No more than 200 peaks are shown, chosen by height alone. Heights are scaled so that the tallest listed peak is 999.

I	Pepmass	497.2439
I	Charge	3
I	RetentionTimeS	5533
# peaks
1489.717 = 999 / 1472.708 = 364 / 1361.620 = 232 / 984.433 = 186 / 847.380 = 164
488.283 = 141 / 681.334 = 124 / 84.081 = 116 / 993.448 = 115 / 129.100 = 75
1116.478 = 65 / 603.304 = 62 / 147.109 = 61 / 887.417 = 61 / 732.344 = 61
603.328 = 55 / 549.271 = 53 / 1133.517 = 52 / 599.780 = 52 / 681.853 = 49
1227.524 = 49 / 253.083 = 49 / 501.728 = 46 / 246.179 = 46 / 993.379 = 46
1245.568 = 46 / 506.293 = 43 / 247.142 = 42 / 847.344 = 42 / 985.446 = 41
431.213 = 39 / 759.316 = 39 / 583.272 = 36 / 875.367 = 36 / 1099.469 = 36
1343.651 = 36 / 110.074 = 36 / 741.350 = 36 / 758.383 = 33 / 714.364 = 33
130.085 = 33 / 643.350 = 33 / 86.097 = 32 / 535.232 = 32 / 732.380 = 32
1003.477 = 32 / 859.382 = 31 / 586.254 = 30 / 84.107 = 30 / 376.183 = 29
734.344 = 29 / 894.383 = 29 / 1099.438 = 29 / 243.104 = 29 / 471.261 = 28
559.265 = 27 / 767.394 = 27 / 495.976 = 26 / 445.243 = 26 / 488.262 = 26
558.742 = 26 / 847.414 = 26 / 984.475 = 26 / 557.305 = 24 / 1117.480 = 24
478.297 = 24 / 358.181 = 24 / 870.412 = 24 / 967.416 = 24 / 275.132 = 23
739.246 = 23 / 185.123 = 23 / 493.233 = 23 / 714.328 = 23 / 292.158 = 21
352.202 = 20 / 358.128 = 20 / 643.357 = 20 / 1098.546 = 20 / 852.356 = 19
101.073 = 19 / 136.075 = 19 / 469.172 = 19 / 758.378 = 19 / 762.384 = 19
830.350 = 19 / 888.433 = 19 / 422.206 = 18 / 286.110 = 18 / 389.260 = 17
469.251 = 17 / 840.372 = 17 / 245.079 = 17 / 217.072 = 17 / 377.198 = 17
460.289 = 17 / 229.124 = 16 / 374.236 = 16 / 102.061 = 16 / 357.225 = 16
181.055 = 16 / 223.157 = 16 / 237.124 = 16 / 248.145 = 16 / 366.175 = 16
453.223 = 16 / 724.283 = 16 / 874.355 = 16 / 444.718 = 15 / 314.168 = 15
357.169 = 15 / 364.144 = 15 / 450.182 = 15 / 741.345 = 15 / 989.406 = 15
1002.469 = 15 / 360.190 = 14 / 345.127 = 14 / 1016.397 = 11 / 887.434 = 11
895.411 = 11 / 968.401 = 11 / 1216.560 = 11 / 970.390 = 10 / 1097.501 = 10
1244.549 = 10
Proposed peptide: KYTIHDEN(deam)NQVK - 95%
Theoretical neutral mass: 1488.7209 Da
Error: -7.4 ppm
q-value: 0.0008
Protein: Small ribosomal subunit protein uS17 (rpsQ, P66449)
Position in protein: 46-57
Neutral mass: 1488.710 Da
Fragment matches:
1489.717,parent
1361.620,y(11)
984.433,y(8)
847.380,y(7)
488.283,y(4)
681.334,y(11)^2+
84.081,Imm-K-NH3
129.100,y(1)-H2O
1116.478,b(9)
603.304,y(5)
147.109,y(1)
887.417,b(7)
732.344,y(6)
549.271,y(9)^2+
599.780,y(10)^2+
1227.524,b(10)-NH3
501.728,b(8)^2+
246.179,y(2)
506.293,b(4)
1099.469,b(9)-NH3
110.074,Imm-H
741.350,b(6)-NH3
758.383,b(6)
130.085,y(1)-NH3
86.097,Imm-L/I
376.183,b(3)-NH3
471.261,y(4)-NH3
558.742,b(9)^2+
1117.480,b(9) M+1
478.297,a(4)
870.412,b(7)-NH3
967.416,y(8)-NH3
275.132,b(2)-NH3
714.328,y(6)-H2O
292.158,b(2)
643.357,b(5)
136.075,Imm-Y
830.350,y(7)-NH3
374.236,y(3)
366.175,internal IHD
1097.501,y(9)
1244.549,b(10)

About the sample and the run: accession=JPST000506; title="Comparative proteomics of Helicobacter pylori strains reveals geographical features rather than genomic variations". The sample: organism: Helicobacter pylori. Protease for the digest: trypsin.